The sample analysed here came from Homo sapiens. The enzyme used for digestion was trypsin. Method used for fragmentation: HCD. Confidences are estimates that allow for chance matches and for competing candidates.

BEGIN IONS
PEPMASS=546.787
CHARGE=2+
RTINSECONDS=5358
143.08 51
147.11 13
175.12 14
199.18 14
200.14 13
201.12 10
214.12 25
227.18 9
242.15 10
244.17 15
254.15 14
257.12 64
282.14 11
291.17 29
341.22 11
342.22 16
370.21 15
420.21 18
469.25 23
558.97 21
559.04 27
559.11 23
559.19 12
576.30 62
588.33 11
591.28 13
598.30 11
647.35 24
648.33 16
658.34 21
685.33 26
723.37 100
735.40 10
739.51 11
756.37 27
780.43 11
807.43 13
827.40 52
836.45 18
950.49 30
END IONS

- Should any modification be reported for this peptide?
  Yes, the peptide has carbamylation on the N-terminus.

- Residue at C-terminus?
  Lysine, written K.

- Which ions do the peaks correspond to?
  147.11 -> y1 +K, 291.17 -> y3 +SG, 420.21 -> y4 +E, 576.30 -> y6 +GV, 723.37 -> y7 +F, 836.45 -> y8 +I, 950.49 -> y9 +N, 143.08 -> b1 +[+43.0058]-V, 257.12 -> b2 +N, 370.21 -> b3 +I, 342.22 -> a3

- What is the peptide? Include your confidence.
  [+43.0058]-VNIFGVESGK
Chance of being right: 99%